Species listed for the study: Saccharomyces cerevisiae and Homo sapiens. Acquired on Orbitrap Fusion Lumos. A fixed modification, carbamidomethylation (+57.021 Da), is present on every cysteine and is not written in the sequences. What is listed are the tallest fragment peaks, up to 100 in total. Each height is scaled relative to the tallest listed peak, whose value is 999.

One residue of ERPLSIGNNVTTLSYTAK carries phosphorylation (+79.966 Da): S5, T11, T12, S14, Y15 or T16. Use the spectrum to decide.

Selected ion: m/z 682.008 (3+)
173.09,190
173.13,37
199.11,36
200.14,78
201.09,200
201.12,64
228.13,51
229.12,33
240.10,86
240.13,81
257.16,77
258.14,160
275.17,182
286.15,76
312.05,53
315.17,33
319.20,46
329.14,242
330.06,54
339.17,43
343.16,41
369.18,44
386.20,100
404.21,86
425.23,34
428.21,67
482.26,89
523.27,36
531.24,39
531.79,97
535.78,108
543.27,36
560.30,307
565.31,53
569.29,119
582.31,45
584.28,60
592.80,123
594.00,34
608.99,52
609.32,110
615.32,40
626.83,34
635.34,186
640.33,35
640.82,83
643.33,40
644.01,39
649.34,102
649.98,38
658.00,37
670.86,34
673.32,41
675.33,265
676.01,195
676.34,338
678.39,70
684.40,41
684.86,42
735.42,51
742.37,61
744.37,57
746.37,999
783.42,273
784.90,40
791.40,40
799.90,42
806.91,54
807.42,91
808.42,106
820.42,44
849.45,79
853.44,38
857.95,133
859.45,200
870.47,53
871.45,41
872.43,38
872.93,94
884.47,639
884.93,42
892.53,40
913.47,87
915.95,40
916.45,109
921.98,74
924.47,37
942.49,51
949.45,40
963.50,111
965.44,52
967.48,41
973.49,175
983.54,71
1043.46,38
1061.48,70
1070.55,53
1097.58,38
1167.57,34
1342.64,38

y8+ at 884.47, y9+ at 983.54 and b9+ at 1061.48 will fit S5 but will not fit T11. The ion evidence from y7+ at 783.42, y8+ at 884.47 and y9+ at 983.54 matches a modified S5 and not a modification on T12. y5+ at 569.29, y7+ at 783.42 and y8+ at 884.47 can be matched with the modification on S5, but not with it on S14. Site: S5. Peptide: ERPLS[+79.9663]IGNNVTTLSYTAK.

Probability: 99%
Peak identities:
ion	m/z
y3+	319.20
y4+	482.26
y5+	569.29
y7+	783.42
y8+	884.47
y9+	983.54
y10+	1097.58
b2+	286.15
b9+	1061.48
b9++	531.24
b17++	949.45
y2-H2O+	200.14
y2-NH3+	201.12
b4-NH3++	240.13
b5-H3PO4+	565.31
b6-H3PO4+	678.39
b7-H3PO4+	735.42
b8-H3PO4+	849.45
b8-H3PO4++	425.23
b9-H3PO4+	963.50
b9-H2O+	1043.46
b10-H3PO4++	531.79
b11-H3PO4++	582.31
precursor-H2O+++	676.01
internal NVT	315.17
precursor-H2O+++ isotope	676.34